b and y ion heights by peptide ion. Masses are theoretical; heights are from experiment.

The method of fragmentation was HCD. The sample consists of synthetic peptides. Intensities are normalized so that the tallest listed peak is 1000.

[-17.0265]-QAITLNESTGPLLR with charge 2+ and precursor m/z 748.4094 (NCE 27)
Mz:986.53 relInt:1000 ann:y9 / Mz:743.44 relInt:520 ann:y7 / Mz:397.21 relInt:450 ann:b4 / Mz:555.36 relInt:340 ann:y5 / Mz:872.48 relInt:340 ann:y8 / Mz:656.41 relInt:230 ann:y6
Mz:753.38 relInt:230 ann:b7 / Mz:498.34 relInt:180 ann:y4 / Mz:1099.61 relInt:180 ann:y10 / Mz:175.12 relInt:160 ann:y1 / Mz:288.20 relInt:90 ann:y2 / Mz:296.16 relInt:90 ann:b3
Mz:1200.66 relInt:80 ann:y11 / Mz:600.83 relInt:70 ann:y11++ / Mz:550.31 relInt:50 ann:y10++ / Mz:624.34 relInt:50 ann:b6 / Mz:493.77 relInt:40 ann:y9++

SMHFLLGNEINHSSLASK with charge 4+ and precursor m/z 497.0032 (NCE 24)
Mz:628.81 relInt:1000 ann:b11++ / Mz:616.29 relInt:500 ann:b5 / Mz:600.30 relInt:270 ann:y11++ / Mz:478.76 relInt:250 ann:y9++ / Mz:543.28 relInt:210 ann:y10++ / Mz:422.22 relInt:180 ann:y8++
Mz:685.36 relInt:160 ann:y13++ / Mz:503.21 relInt:130 ann:b4 / Mz:729.39 relInt:110 ann:y7 / Mz:305.18 relInt:70 ann:y3 / Mz:365.20 relInt:70 ann:y7++ / Mz:234.14 relInt:60 ann:y2
Mz:308.65 relInt:60 ann:b5++ / Mz:457.24 relInt:60 ann:y13+++ / Mz:786.40 relInt:60 ann:b7 / Mz:843.43 relInt:60 ann:y8 / Mz:356.14 relInt:50 ann:b3 / Mz:400.54 relInt:40 ann:y11+++
Mz:592.33 relInt:40 ann:y6 / Mz:147.11 relInt:30 ann:y1 / Mz:418.27 relInt:30 ann:y4 / Mz:589.64 relInt:30 ann:y16+++ / Mz:393.70 relInt:20 ann:b7++ / Mz:419.55 relInt:20 ann:y12+++
Mz:450.72 relInt:20 ann:b8++ / Mz:505.30 relInt:20 ann:y5 / Mz:515.24 relInt:20 ann:b9++ / Mz:633.32 relInt:20 ann:y17+++ / Mz:900.44 relInt:20 ann:b8 / Mz:956.52 relInt:20 ann:y9

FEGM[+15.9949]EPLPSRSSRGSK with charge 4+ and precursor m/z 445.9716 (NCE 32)
Mz:481.26 relInt:1000 ann:y9++ / Mz:586.33 relInt:1000 ann:y11++ / Mz:650.85 relInt:330 ann:y12++ / Mz:537.80 relInt:110 ann:y10++ / Mz:610.22 relInt:90 ann:b5 / Mz:277.12 relInt:80 ann:b2
Mz:334.14 relInt:50 ann:b3 / Mz:321.18 relInt:30 ann:y9+++ / Mz:391.22 relInt:30 ann:y11+++ / Mz:432.74 relInt:20 ann:y8++ / Mz:621.33 relInt:20 ann:y6 / Mz:707.27 relInt:20 ann:b6
Mz:752.88 relInt:10 ann:y14++

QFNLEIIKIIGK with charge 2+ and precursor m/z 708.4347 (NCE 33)
Mz:204.13 relInt:1000 ann:y2 / Mz:913.61 relInt:768 ann:y8 / Mz:317.22 relInt:698 ann:y3 / Mz:784.57 relInt:640 ann:y7 / Mz:671.48 relInt:570 ann:y6 / Mz:558.40 relInt:558 ann:y5
Mz:276.13 relInt:500 ann:b2 / Mz:1140.74 relInt:488 ann:y10 / Mz:430.30 relInt:395 ann:y4 / Mz:390.18 relInt:384 ann:b3 / Mz:147.11 relInt:360 ann:y1 / Mz:1026.69 relInt:244 ann:y9
Mz:632.30 relInt:151 ann:b5 / Mz:644.41 relInt:128 ann:y11++ / Mz:570.87 relInt:105 ann:y10++ / Mz:503.26 relInt:81 ann:b4 / Mz:745.39 relInt:81 ann:b6 / Mz:1099.65 relInt:81 ann:b9
Mz:513.85 relInt:70 ann:y9++ / Mz:858.47 relInt:70 ann:b7 / Mz:1287.80 relInt:70 ann:y11 / Mz:635.38 relInt:58 ann:b11++ / Mz:1212.74 relInt:47 ann:b10 / Mz:457.31 relInt:23 ann:y8++
Mz:986.57 relInt:12 ann:b8

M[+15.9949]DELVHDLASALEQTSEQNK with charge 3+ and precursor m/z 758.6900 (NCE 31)
Mz:706.34 relInt:1000 ann:y6 / Mz:963.44 relInt:906 ann:y8 / Mz:605.29 relInt:718 ann:y5 / Mz:834.40 relInt:553 ann:y7 / Mz:520.74 relInt:412 ann:b9++ / Mz:1040.47 relInt:412 ann:b9
Mz:261.16 relInt:376 ann:y2 / Mz:485.22 relInt:365 ann:b8++ / Mz:1198.54 relInt:365 ann:b11 / Mz:147.11 relInt:353 ann:y1 / Mz:564.26 relInt:353 ann:b10++ / Mz:428.68 relInt:306 ann:b7++
Mz:969.43 relInt:271 ann:b8 / Mz:1076.52 relInt:271 ann:y9 / Mz:389.21 relInt:259 ann:y3 / Mz:518.26 relInt:259 ann:y4 / Mz:856.35 relInt:247 ann:b7 / Mz:835.39 relInt:224 ann:b15++
Mz:1127.50 relInt:200 ann:b10 / Mz:263.07 relInt:188 ann:b2 / Mz:392.11 relInt:141 ann:b3 / Mz:741.32 relInt:141 ann:b6 / Mz:1311.62 relInt:129 ann:b12 / Mz:505.20 relInt:118 ann:b4
Mz:599.77 relInt:106 ann:b11++ / Mz:1440.67 relInt:106 ann:b13 / Mz:604.26 relInt:94 ann:b5 / Mz:1234.59 relInt:94 ann:y11 / Mz:1147.56 relInt:71 ann:y10 / Mz:656.32 relInt:59 ann:b12++
Mz:1305.63 relInt:59 ann:y12 / Mz:417.70 relInt:47 ann:y7++ / Mz:131.08 relInt:35 ann:y2++ / Mz:720.84 relInt:35 ann:b13++ / Mz:835.90 relInt:35 ann:y15++ / Mz:885.44 relInt:35 ann:y16++

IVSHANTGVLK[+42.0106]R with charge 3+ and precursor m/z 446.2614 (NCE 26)
Mz:458.31 relInt:1000 ann:y3 / Mz:562.81 relInt:720 ann:y10++ / Mz:612.35 relInt:610 ann:y11++ / Mz:557.38 relInt:310 ann:y4 / Mz:614.40 relInt:300 ann:y5 / Mz:780.40 relInt:290 ann:b8
Mz:345.22 relInt:270 ann:y2 / Mz:900.53 relInt:230 ann:y8 / Mz:519.30 relInt:220 ann:y9++ / Mz:229.66 relInt:200 ann:y3++ / Mz:829.49 relInt:160 ann:y7 / Mz:213.16 relInt:120 ann:b2
Mz:175.12 relInt:100 ann:y1 / Mz:715.45 relInt:100 ann:y6 / Mz:622.33 relInt:90 ann:b6 / Mz:879.47 relInt:90 ann:b9 / Mz:279.19 relInt:50 ann:y4++ / Mz:362.19 relInt:50 ann:b7++
Mz:390.70 relInt:50 ann:b8++ / Mz:508.29 relInt:40 ann:b5 / Mz:723.38 relInt:30 ann:b7 / Mz:311.67 relInt:20 ann:b6++ / Mz:437.25 relInt:20 ann:b4 / Mz:358.23 relInt:10 ann:y6++

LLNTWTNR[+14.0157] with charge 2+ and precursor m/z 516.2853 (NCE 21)
Mz:805.40 relInt:1000 ann:y6 / Mz:227.18 relInt:470 ann:b2 / Mz:590.30 relInt:290 ann:y4 / Mz:691.35 relInt:270 ann:y5 / Mz:404.23 relInt:230 ann:y3 / Mz:403.20 relInt:190 ann:y6++
Mz:341.22 relInt:130 ann:b3 / Mz:442.27 relInt:90 ann:b4 / Mz:459.74 relInt:90 ann:y7++ / Mz:918.48 relInt:50 ann:y7 / Mz:303.18 relInt:40 ann:y2 / Mz:628.35 relInt:30 ann:b5
Mz:189.13 relInt:10 ann:y1

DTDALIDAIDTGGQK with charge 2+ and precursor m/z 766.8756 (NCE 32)
Mz:403.15 relInt:1000 ann:b4 / Mz:904.44 relInt:940 ann:y9 / Mz:332.11 relInt:770 ann:b3 / Mz:1017.52 relInt:770 ann:y10 / Mz:516.23 relInt:480 ann:b5 / Mz:490.26 relInt:410 ann:y5
Mz:605.29 relInt:390 ann:y6 / Mz:789.41 relInt:330 ann:y8 / Mz:1130.61 relInt:280 ann:y11 / Mz:217.08 relInt:240 ann:b2 / Mz:389.21 relInt:220 ann:y4 / Mz:718.37 relInt:210 ann:y7
Mz:332.19 relInt:100 ann:y3 / Mz:147.11 relInt:70 ann:y1 / Mz:629.31 relInt:60 ann:b6 / Mz:1201.64 relInt:60 ann:y12 / Mz:1316.67 relInt:40 ann:y13 / Mz:275.17 relInt:30 ann:y2
Mz:815.38 relInt:20 ann:b8 / Mz:744.34 relInt:10 ann:b7

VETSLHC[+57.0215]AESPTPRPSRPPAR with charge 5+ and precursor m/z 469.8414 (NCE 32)
Mz:560.29 relInt:1000 ann:y15+++ / Mz:440.25 relInt:530 ann:y12+++ / Mz:530.28 relInt:420 ann:b5 / Mz:605.97 relInt:400 ann:y16+++ / Mz:506.94 relInt:360 ann:y14+++ / Mz:229.12 relInt:240 ann:b2
Mz:483.26 relInt:170 ann:y13+++ / Mz:839.93 relInt:140 ann:y15++ / Mz:175.12 relInt:120 ann:y1 / Mz:759.91 relInt:110 ann:y14++ / Mz:411.24 relInt:100 ann:y11+++ / Mz:659.87 relInt:100 ann:y12++
Mz:554.93 relInt:90 ann:b15+++ / Mz:616.35 relInt:80 ann:y11++ / Mz:724.39 relInt:80 ann:y13++ / Mz:643.67 relInt:60 ann:y17+++ / Mz:672.68 relInt:50 ann:y18+++ / Mz:220.63 relInt:40 ann:y4++
Mz:831.90 relInt:30 ann:b15++ / Mz:343.21 relInt:20 ann:y3 / Mz:390.73 relInt:20 ann:y7++ / Mz:345.21 relInt:10 ann:y9+++

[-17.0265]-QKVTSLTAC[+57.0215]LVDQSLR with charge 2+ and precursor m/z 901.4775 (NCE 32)
Mz:1162.59 relInt:1000 ann:y10 / Mz:1061.54 relInt:530 ann:y9 / Mz:503.29 relInt:500 ann:y4 / Mz:240.13 relInt:440 ann:b2 / Mz:339.20 relInt:410 ann:b3 / Mz:990.50 relInt:370 ann:y8
Mz:440.25 relInt:290 ann:b4 / Mz:618.32 relInt:290 ann:y5 / Mz:1275.67 relInt:290 ann:y11 / Mz:1362.70 relInt:270 ann:y12 / Mz:175.12 relInt:260 ann:y1 / Mz:717.39 relInt:220 ann:y6
Mz:1463.75 relInt:200 ann:y13 / Mz:830.47 relInt:180 ann:y7 / Mz:640.37 relInt:130 ann:b6 / Mz:375.24 relInt:110 ann:y3 / Mz:527.28 relInt:110 ann:b5 / Mz:288.20 relInt:60 ann:y2
Mz:1085.57 relInt:60 ann:b10 / Mz:1562.82 relInt:60 ann:y14 / Mz:812.45 relInt:50 ann:b8 / Mz:972.48 relInt:50 ann:b9